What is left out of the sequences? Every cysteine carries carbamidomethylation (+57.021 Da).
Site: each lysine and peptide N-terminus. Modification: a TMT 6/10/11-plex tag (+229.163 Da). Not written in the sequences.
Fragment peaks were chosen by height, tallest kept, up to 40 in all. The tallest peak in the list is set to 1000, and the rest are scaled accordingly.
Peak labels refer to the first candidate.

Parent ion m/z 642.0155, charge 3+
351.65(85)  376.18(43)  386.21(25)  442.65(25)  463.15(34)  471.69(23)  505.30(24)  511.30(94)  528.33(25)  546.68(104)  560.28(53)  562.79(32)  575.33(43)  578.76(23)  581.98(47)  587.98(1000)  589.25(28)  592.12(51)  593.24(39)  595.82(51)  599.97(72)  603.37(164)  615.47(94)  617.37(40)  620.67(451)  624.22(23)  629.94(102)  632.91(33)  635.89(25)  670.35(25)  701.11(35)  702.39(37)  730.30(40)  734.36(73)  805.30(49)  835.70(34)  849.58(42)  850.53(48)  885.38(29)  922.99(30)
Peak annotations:
m/z 351.65: b2 2+
m/z 376.18: y1
m/z 386.21: b3-H3PO4 2+
m/z 442.65: b4-H3PO4 2+
m/z 471.69: y7 2+
m/z 511.30: b5-H3PO4 2+
m/z 528.33: y8 2+
m/z 546.68: b6-H3PO4 2+
m/z 560.28: b5 2+
m/z 562.79: y9-H3PO4 2+
m/z 575.33: b7-H3PO4 2+
m/z 595.82: b6 2+
m/z 615.47: b7-H2O 2+
m/z 620.67: y10-H3PO4 2+
m/z 702.39: b2
m/z 734.36: y5
m/z 805.30: y6
Interpretation: KDS[Phospho]IHAGGPM[Oxidation]K
P(correct): 99%
Elemental formula: C72[13C]12H142N18[15N]3O25PS
Error: -0.6 ppm
Share of listed intensity explained: 40%
Bonds covered: 6 of 10
Protein: Serine/threonine-protein phosphatase 2B catalytic subunit gamma isoform (PPP3CC, P48454)
Taxon: Homo sapiens
Neutral mass: 1923.025 Da
Residues the ladder does not order: K1-D2, G7-M10

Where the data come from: Sample source (organism): Homo sapiens. The sample: material: liver biopsy; clinical group: chronic hepatitis C virus infection; treatment: before and after direct-acting antiviral therapy mixed in TMT plex. Run on Orbitrap Fusion. Low-resolution MS/MS; allow 0.5 m/z on fragment masses.